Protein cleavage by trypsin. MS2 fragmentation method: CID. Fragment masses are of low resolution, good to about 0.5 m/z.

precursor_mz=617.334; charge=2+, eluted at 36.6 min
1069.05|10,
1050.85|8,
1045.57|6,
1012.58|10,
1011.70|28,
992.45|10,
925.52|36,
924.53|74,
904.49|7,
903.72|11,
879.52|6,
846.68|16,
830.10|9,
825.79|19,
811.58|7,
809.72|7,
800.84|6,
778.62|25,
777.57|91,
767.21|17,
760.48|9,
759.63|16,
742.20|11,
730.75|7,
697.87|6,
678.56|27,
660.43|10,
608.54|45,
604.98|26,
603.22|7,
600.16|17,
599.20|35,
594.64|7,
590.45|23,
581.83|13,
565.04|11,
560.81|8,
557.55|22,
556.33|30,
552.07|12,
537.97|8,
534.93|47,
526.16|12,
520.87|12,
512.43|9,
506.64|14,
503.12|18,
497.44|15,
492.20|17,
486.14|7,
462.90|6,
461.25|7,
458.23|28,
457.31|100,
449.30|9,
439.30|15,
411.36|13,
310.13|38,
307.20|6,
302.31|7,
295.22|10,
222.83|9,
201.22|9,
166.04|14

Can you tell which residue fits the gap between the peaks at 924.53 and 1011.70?
The peaks are 87.17 apart, matching serine (S) with residue mass 87.03.

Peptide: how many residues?
12 residues.

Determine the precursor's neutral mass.
Neutral mass = 2 × (m/z − 1.00728) = 1232.653 Da.

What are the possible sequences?
IGAIHSVVFSGF (confidence 99%)

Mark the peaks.
y1 (166.04), y3 (310.13), y4-H2O (439.30), y4 (457.31), y4 isotope (458.23), b9 2+ (462.90), b5 (492.20), b11 2+ (534.93), y5 (556.33), y11 2+ (560.81), parent-H2O 2+ (608.54), b7-H2O (660.43), b7 (678.56), y7 (742.20), b8-H2O (759.63), b8-H2O isotope (760.48), b8 (777.57), b8 isotope (778.62), y8 (879.52), b9 (924.53), b9 isotope (925.52), y9 (992.45), b10 (1011.70), b10 isotope (1012.58), y10-H2O (1045.57)

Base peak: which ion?
m/z 457.31 is labelled y4, which refers to the last 4 residues (FSGF), charge 1+.

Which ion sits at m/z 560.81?
m/z 560.81 is y11 2+: the last 11 residues (GAIHSVVFSGF), charge 2+.

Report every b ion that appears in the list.
b5, b7, b8, b9, b10 and b11.